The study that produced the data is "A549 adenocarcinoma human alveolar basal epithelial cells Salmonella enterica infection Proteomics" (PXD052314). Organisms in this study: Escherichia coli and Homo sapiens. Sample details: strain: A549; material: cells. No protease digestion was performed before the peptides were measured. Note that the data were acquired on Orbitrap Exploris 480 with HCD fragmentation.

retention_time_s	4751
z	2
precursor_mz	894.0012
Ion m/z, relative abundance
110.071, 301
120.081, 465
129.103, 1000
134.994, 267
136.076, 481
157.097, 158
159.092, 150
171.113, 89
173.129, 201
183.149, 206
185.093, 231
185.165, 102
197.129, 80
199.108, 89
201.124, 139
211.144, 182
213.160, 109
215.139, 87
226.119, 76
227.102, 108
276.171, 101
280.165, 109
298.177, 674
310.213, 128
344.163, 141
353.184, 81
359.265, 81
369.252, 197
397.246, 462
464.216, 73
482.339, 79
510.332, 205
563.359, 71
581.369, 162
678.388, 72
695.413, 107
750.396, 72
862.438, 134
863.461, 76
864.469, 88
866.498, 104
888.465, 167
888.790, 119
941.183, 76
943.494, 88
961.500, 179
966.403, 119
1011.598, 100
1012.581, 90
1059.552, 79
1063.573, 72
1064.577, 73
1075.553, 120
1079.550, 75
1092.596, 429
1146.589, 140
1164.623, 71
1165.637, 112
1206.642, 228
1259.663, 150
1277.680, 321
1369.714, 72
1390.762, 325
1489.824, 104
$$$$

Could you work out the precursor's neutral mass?
1785.988 Da, which is the difference m/z − 1.00728 multiplied by 2.

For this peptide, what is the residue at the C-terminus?
Leucine or isoleucine [L/I].

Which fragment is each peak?
359.265 y3 +KVL | 866.498 y8 | 1092.596 y10 +PE | 1206.642 y11 +N | 1277.680 y12 +A | 1390.762 y13 +L | 1489.824 y14 +V | 185.093 b2 +SP | 298.177 b3 +L | 397.246 b4 +V | 510.332 b5 +L | 581.369 b6 +A | 695.413 b7 +N | 213.160 y2-H2O | 1259.663 y12-H2O | 280.165 b3-H2O | 563.359 b6-H2O | 678.388 b7-NH3 | 157.097 a2 | 369.252 a4 | 482.339 a5 | 183.149 internal PL-CO | 199.108 internal PE-CO | 211.144 internal PL | 227.102 internal PE | 276.171 internal FK | 310.213 internal PLV | 120.081 F immonium

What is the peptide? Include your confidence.
SPLVLANPESATTFKVL (0.99)

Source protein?
Monoglyceride lipase (MGLL, Q99685, Homo sapiens), residues 146 to 162.